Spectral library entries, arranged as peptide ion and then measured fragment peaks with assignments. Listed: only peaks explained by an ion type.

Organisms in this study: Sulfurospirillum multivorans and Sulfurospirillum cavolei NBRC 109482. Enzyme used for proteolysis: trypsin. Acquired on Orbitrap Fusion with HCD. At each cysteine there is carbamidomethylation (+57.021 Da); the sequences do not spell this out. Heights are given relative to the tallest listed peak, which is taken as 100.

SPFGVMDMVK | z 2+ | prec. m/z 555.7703
m/z 779.380, Int. 100 y7
m/z 926.449, Int. 81 y8
m/z 157.097, Int. 67 a2
m/z 185.092, Int. 46 b2
m/z 512.254, Int. 40 y9++
m/z 623.290, Int. 31 y5
m/z 147.113, Int. 27 y1
m/z 217.134, Int. 20 PF-CO internal
m/z 129.102, Int. 17 y1-H2O
m/z 722.359, Int. 16 y6
m/z 377.222, Int. 15 y3
m/z 130.086, Int. 14 y1-NH3
m/z 492.249, Int. 12 y4
m/z 314.150, Int. 10 b3-H2O
m/z 245.129, Int. 10 PF internal
m/z 246.181, Int. 10 y2
m/z 332.161, Int. 10 b3
m/z 389.182, Int. 8 b4
m/z 378.115, Int. 7 MDM internal
m/z 403.165, Int. 7 GVMD internal
m/z 734.319, Int. 7 b7
m/z 205.097, Int. 6 FG internal
m/z 460.256, Int. 6 a5
m/z 488.251, Int. 5 b5
m/z 302.150, Int. 5 PFG internal
m/z 605.278, Int. 5 y5-H2O
m/z 647.287, Int. 4 PFGVMD internal
m/z 304.166, Int. 4 a3
m/z 477.184, Int. 4 VMDM internal
m/z 247.075, Int. 4 MD internal
m/z 346.143, Int. 4 VMD internal
m/z 401.219, Int. 3 PFGV internal
m/z 463.728, Int. 3 y8++
m/z 1023.501, Int. 3 y9
m/z 865.360, Int. 2 b8
m/z 177.102, Int. 2 FG-CO internal
m/z 546.765, Int. 2 p-H2O++
m/z 470.240, Int. 2 b5-H2O
m/z 847.349, Int. 2 b8-H2O
m/z 120.081, Int. 2 immonium F
m/z 601.281, Int. 2 b6-H2O
m/z 716.309, Int. 2 b7-H2O
m/z 532.259, Int. 2 PFGVM internal
m/z 908.438, Int. 1 y8-H2O
m/z 228.171, Int. 1 y2-H2O
Confidence: 99%

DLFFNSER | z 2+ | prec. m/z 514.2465
m/z 201.123, Int. 100 a2
m/z 652.306, Int. 90 y5
m/z 799.374, Int. 90 y6
m/z 120.081, Int. 53 immonium F
m/z 505.237, Int. 51 y4
m/z 229.118, Int. 33 b2
m/z 267.149, Int. 16 FF-CO internal
m/z 175.119, Int. 12 y1
m/z 391.194, Int. 9 y3
m/z 488.210, Int. 7 y4-NH3
m/z 635.279, Int. 6 y5-NH3
m/z 376.187, Int. 6 b3
m/z 295.144, Int. 5 FF internal
m/z 782.348, Int. 3 y6-NH3
m/z 400.190, Int. 3 y6++
m/z 304.161, Int. 2 y2
m/z 262.119, Int. 2 FN internal
m/z 374.167, Int. 2 y3-NH3
m/z 158.092, Int. 2 y1-NH3
m/z 217.082, Int. 1 SE internal
m/z 634.294, Int. 1 y5-H2O
m/z 326.656, Int. 1 y5++
m/z 202.082, Int. 1 NS internal
m/z 487.226, Int. 1 y4-H2O
m/z 409.187, Int. 1 FFN internal
m/z 391.677, Int. 1 y6-NH3++
Confidence: 99%

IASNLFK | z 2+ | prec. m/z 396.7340
m/z 679.379, Int. 100 y6
m/z 294.182, Int. 74 y2
m/z 157.134, Int. 65 a2
m/z 608.342, Int. 62 y5
m/z 202.083, Int. 52 SN internal
m/z 273.120, Int. 50 ASN internal
m/z 315.167, Int. 45 SNL internal
m/z 386.204, Int. 35 b4
m/z 358.209, Int. 27 a4
m/z 185.129, Int. 27 b2
m/z 147.113, Int. 25 y1
m/z 407.266, Int. 21 y3
m/z 129.103, Int. 20 y1-H2O
m/z 661.369, Int. 13 y6-H2O
m/z 130.087, Int. 10 y1-NH3
m/z 276.171, Int. 10 y2-H2O
m/z 521.310, Int. 10 y4
m/z 255.109, Int. 10 ASN-H2O internal
m/z 200.140, Int. 6 NL-CO internal
m/z 368.194, Int. 6 b4-H2O
m/z 228.135, Int. 6 NL internal
m/z 504.283, Int. 5 y4-NH3
m/z 462.236, Int. 4 SNLF internal
m/z 375.203, Int. 4 NLF internal
m/z 261.160, Int. 4 y4++
m/z 120.081, Int. 3 immonium F
m/z 297.156, Int. 3 SNL-H2O internal
m/z 591.315, Int. 3 y5-NH3
m/z 159.077, Int. 2 AS internal
m/z 662.351, Int. 2 y6-NH3
m/z 369.178, Int. 2 b4-NH3
m/z 590.332, Int. 2 y5-H2O
m/z 174.088, Int. 2 SN-CO internal
m/z 277.155, Int. 1 y2-NH3
Confidence: 99%